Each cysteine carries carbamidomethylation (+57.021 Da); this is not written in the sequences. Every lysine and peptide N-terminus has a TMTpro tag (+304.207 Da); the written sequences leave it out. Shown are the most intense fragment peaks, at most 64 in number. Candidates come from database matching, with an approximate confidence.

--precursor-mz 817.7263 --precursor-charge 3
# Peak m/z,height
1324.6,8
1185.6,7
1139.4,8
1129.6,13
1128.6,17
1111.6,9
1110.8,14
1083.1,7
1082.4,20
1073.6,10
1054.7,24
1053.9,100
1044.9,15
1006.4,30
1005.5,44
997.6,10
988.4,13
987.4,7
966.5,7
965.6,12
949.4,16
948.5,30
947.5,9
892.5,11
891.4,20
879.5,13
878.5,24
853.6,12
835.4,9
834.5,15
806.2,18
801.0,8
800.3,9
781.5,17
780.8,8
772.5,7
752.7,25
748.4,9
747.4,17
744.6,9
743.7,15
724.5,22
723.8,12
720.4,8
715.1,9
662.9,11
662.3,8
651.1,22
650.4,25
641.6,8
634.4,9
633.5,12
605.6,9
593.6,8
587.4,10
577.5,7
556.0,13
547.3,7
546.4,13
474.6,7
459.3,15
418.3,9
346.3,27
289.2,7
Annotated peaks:
289.2  y3
346.3  y4
459.3  y5
587.4  y6
747.4  y7
834.5  y8
891.4  y9
948.5  y10
1005.5  y11
662.3  y15²⁺
418.3  b1
546.4  b2
633.5  b3
720.4  b4
878.5  b6
965.6  b7
1128.6  b8
1185.6  b9
650.4  b11²⁺
723.8  b12²⁺
752.7  b13²⁺
780.8  b14²⁺
1053.9  b19²⁺
1110.8  b21²⁺
1139.4  b22²⁺
987.4  y11-H2O
947.5  b7-H2O
641.6  b11-H2O²⁺
715.1  b12-H2O²⁺
748.4  y7+i
835.4  y8+i
879.5  b6+i
892.5  y9+i
949.4  y10+i
966.5  b7+i
1006.4  y11+i
1129.6  b8+i
ID: LQSSSASYGGGFGGGSCQLGGGR
Posterior probability: 99%
Other possibilities: none in contention
Modified residues: only the fixed ones
Elemental formula: C95[13C]7H160N30[15N]2O36S
Monoisotopic mass: 2450.1569 Da
Protein: Keratin, type I cytoskeletal 13 (KRT13, P13646)
Protein's organism: Homo sapiens
Order not shown by the fragments: S5-A6

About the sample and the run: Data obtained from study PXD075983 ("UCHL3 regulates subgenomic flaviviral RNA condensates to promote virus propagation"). Organism(s): Homo sapiens. Biotin-labelled proteins captured on streptavidin magnetic beads, eluted by boiling, digested, TMT labelled, peptides fractionated; LC-MS/MS on Q Exactive Orbitrap. The sample: strain: HEK293; material: streptavidin pulldown of cell lysate; extract: biotinylated proteins (BASU proximity labelling, streptavidin enrichment); mixed conditions: ZIKV sfRNA-BoxB or control RNA motif, Zika virus or mock infection. The proteins were cleaved with trypsin. Which instrument and fragmentation? Q Exactive HF and CID. Fragment m/z values are accurate only to about 0.5.